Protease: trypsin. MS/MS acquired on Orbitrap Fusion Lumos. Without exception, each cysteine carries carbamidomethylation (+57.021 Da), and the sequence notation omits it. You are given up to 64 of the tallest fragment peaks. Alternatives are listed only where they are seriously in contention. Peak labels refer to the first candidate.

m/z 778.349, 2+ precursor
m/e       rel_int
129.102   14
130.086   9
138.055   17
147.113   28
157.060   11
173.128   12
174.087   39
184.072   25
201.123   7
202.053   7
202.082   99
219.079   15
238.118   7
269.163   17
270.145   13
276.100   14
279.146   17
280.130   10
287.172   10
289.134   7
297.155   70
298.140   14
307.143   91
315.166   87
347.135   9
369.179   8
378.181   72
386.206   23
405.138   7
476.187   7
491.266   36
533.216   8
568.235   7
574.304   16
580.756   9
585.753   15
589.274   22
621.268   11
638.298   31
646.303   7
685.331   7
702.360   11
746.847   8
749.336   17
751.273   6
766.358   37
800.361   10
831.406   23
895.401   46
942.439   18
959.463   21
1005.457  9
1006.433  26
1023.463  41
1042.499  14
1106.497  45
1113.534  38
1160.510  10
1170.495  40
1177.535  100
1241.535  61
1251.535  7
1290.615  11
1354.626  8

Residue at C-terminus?
Lysine, symbol K.

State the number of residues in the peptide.
Its length is 13 residues.

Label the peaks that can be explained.
147.113 = y1, 307.143 = y2, 378.181 = y3, 491.266 = y4, 638.298 = y5, 766.358 = y6, 895.401 = y7, 1023.463 = y8, 1170.495 = y9, 585.753 = y9^2+, 1241.535 = y10, 621.268 = y10^2+, 1354.626 = y11, 202.082 = b2, 315.166 = b3, 386.206 = b4, 129.102 = y1-H2O, 130.086 = y1-NH3, 289.134 = y2-H2O, 574.304 = y5-CH4SO, 702.360 = y6-CH4SO, 749.336 = y6-NH3, 831.406 = y7-CH4SO, 959.463 = y8-CH4SO, 1005.457 = y8-H2O, 1006.433 = y8-NH3, 1106.497 = y9-CH4SO, 1177.535 = y10-CH4SO, 589.274 = y10-CH4SO^2+, 1290.615 = y11-CH4SO, 184.072 = b2-H2O, 297.155 = b3-H2O, 298.140 = b3-NH3, 369.179 = b4-NH3, 1160.510 = b10-H2O, 174.087 = a2, 287.172 = a3, 173.128 = int. SI-CO, 201.123 = int. SI, 219.079 = int. AM(+15.99), 276.100 = int. M(+15.99)Q

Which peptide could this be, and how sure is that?
NSIAM(+15.99)QEQM(+15.99)LACK - 99%

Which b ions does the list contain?
b2, b3 and b4.

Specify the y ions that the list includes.
y1, y2, y3, y4, y5, y6, y7, y8, y9, y10 and y11.

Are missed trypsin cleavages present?
Missed cleavages: none.